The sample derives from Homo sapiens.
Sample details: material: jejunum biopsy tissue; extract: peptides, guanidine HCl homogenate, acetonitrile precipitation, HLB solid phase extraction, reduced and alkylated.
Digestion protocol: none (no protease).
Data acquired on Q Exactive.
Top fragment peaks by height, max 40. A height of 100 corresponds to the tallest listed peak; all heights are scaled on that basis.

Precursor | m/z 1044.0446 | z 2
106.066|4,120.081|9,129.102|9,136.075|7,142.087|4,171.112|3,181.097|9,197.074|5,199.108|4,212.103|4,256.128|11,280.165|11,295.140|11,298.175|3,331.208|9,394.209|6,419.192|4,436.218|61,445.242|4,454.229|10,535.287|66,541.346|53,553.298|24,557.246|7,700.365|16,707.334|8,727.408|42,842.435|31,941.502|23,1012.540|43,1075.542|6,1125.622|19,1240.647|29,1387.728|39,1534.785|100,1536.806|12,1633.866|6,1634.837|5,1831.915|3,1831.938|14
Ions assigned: 331.208 -> y3+, 541.346 -> y5+, 727.408 -> y7+, 842.435 -> y8+, 941.502 -> y9+, 1012.540 -> y10+, 1125.622 -> y11+, 1240.647 -> y12+, 1387.728 -> y13+, 1534.785 -> y14+, 1633.866 -> y15+, 142.087 -> b1+, 256.128 -> b2+, 454.229 -> b4+, 553.298 -> b5+, 700.365 -> b6+, 1075.542 -> b9+, 436.218 -> b4-H2O+, 535.287 -> b5-H2O+, 171.112 -> int. AV, 181.097 -> int. PT-H2O, 199.108 -> int. PT, 212.103 -> int. NP, 280.165 -> int. PTV-H2O, 298.175 -> int. PTV, 394.209 -> int. VFF, 445.242 -> int. PTVF, 707.334 -> int. PTVFFD, 120.081 -> imm(F)
Best candidate: (+42.01)-VNPTVFFDIAVDGEPLGRV
How sure: secure
Chemical formula: C96H147N23O29 | Calculated monoisotopic mass: 2086.0735 Da | Precursor error: +0.5 ppm | Explained intensity: 89% | Bonds covered: 13 of 18 | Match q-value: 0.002 | Protein: Peptidyl-prolyl cis-trans isomerase A (PPIA, P62937) | Position in protein: 2-20 | Organism: Homo sapiens | Observed mass: 2086.075 Da